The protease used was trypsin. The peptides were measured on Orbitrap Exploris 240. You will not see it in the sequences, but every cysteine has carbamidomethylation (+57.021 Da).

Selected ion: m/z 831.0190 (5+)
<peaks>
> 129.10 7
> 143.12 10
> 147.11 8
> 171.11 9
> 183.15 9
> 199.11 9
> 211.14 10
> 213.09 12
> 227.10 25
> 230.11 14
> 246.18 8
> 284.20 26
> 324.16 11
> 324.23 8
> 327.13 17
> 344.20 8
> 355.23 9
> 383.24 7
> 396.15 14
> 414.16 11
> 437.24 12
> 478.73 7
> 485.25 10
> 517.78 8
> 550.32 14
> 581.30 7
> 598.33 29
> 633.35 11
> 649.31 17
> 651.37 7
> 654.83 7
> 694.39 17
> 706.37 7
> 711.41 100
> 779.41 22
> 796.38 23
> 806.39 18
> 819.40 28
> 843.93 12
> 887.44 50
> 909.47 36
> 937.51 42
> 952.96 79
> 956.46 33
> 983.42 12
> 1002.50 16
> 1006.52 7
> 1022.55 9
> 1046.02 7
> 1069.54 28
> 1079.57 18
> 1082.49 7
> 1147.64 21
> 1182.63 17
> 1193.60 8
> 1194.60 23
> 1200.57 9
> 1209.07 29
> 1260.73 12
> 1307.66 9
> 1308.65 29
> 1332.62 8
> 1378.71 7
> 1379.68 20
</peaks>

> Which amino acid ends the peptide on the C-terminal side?
That is lysine (K).

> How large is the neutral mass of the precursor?
With 1.00728 as the proton mass, (m/z − 1.00728) × 5 = 4150.059 Da.

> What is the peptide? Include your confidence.
1. KNNQLIPEPLLTQSSAPDNSVMSEFDIILHGESYHVK, near certain

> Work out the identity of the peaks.
129.10	y1-H2O
147.11	y1
183.15	int IP-CO
199.11	int PE-CO
211.14	int IP
213.09	int PD
227.10	int PE
230.11	int TQ
246.18	y2
324.16	int PEP
324.23	int LIP
327.13	int PDN
355.23	int QLI
383.24	y3
414.16	int PDNS
437.24	int IPEP
478.73	y8²⁺
485.25	b4
517.78	b9²⁺
550.32	int PEPLL
581.30	b5-NH3
598.33	b5
651.37	int PEPLLT
694.39	b6-NH3
711.41	b6
779.41	y13²⁺
806.39	y21³⁺
819.40	y7
843.93	y14²⁺
887.44	y15²⁺
937.51	b8
952.96	y16²⁺
956.46	y8
1002.50	y17²⁺
1046.02	y18²⁺
1069.54	y9
1147.64	b10
1182.63	y10
1200.57	y21-NH3²⁺
1209.07	y21²⁺
1260.73	b11

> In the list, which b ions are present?
b4, b5, b6, b8, b9, b10 and b11.

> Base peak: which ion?
The signal at m/z 711.41 is annotated b6: the first 6 residues (KNNQLI), charge 1+.

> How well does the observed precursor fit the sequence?
Against the calculated m/z of 831.0209, the error is -2.3 ppm.